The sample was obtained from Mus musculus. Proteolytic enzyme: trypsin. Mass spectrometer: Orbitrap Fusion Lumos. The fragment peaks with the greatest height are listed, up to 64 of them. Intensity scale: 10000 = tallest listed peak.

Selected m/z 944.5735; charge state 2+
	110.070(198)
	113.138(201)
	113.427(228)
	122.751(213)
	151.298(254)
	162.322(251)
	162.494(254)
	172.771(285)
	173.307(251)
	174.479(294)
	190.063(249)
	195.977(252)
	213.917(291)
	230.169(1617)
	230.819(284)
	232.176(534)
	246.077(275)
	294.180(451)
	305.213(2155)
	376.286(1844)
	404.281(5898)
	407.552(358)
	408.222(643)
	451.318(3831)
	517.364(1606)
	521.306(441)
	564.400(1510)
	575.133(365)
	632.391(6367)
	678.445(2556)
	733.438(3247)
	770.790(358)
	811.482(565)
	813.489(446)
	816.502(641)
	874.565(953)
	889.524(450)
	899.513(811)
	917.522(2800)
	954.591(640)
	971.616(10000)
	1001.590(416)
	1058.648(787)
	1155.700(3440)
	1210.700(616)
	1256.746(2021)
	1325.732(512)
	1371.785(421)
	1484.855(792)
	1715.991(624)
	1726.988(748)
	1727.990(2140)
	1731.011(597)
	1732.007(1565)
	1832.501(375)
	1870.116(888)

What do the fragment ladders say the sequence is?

The precursor is at m/z 944.5735, its charge is 2+, and its neutral mass is 1887.132 Da.

Starting from water plus a proton (19.018), the y series reads from the C-terminus:
y1 451.318: +432.300 = K(+304.21)
y2 564.400: +113.082 = L/I
y3 678.445: +114.045 = N
y5 874.565: +196.120 = possibly P + V
y6 971.616: +97.051 = P
y7 1058.648: +87.032 = S
y8 1155.700: +97.052 = P
y9 1256.746: +101.046 = T
y10 1371.785: +115.039 = D
y11 1484.855: +113.070 = L/I
Subtracting the last y ion from MH+: 403.28 = V with the terminal +304.21

b ladder (N-terminus first), start = proton (1.007):
b1 404.281: +403.274 = V with the terminal +304.21
b2 517.364: +113.083 = L/I
b3 632.391: +115.027 = D
b4 733.438: +101.047 = T
b6 917.522: +184.084 = possibly P + S
b(n) 1210.700: +293.178 = possibly H + R
How far from the last b ion to MH+ minus water? 659.43 = a gap that this step does not resolve

What the steps support is [+304.2071]-VLDTPSP<196.120>NLK[+304.2071]; they leave the rest open. Any L could be I.

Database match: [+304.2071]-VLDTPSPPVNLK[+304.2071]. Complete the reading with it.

196.120 = PV (calculated 196.121)
Calculated mass 1887.133 Da; observed 1887.132 Da.

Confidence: near certain, 99%
Ions assigned: 451.32 is y1, 564.40 is y2, 678.45 is y3, 874.57 is y5, 971.62 is y6, 1058.65 is y7, 1155.70 is y8, 1256.75 is y9, 1371.79 is y10, 1484.86 is y11, 404.28 is b1, 517.36 is b2, 632.39 is b3, 733.44 is b4, 917.52 is b6, 1210.70 is b9, 954.59 is y6-NH3, 899.51 is b6-H2O, 376.29 is a1, 889.52 is a6, 294.18 is internal PPV, 408.22 is internal PPVN, 521.31 is internal PPVNL, 305.21 is whole tag